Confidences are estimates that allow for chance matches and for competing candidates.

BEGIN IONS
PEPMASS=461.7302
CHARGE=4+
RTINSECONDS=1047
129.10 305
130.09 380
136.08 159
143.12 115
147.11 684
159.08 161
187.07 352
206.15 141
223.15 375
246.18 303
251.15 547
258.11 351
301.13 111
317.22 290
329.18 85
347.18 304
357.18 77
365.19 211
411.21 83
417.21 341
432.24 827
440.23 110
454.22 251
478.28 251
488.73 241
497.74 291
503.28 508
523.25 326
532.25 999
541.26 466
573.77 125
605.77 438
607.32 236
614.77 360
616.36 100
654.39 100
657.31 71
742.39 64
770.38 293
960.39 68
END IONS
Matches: {"HLNLEYHSSM(+15.99)IADAVK": "99%"}
Modifications: oxidation on M10
Molecular formula: C80H126N22O26S
Mass error: -0.9 ppm
Explained intensity: 86%
Backbone bonds with an ion: 14 of 15
Protein match: Isocitrate dehydrogenase [NAD] subunit, mitochondrial (Idh3b, Q91VA7)
Fragment annotation: [(129.10, "y1-H2O"), (130.09, "y1-NH3"), (136.08, "imm. Y"), (147.11, "y1"), (159.08, "internal AD-CO"), (187.07, "internal AD"), (223.15, "a2"), (246.18, "y2"), (251.15, "b2"), (258.11, "internal ADA"), (301.13, "internal YH"), (317.22, "y3"), (347.18, "b3-H2O"), (357.18, "internal NLE"), (365.19, "b3"), (432.24, "y4"), (454.22, "b7²⁺"), (478.28, "b4"), (488.73, "b8-H2O²⁺"), (497.74, "b8²⁺"), (503.28, "y5"), (532.25, "b9-H2O²⁺"), (541.26, "b9²⁺"), (605.77, "b10-H2O²⁺"), (607.32, "b5"), (614.77, "b10²⁺"), (616.36, "y6"), (742.39, "a6"), (770.38, "b6")]

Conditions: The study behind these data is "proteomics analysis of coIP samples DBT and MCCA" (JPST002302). Species sampled: Mus musculus. Sample conditions: treatment: anti-MCCA antibody pull-down. Protease used: trypsin. MS2 spectra: HCD, acquired on Q Exactive.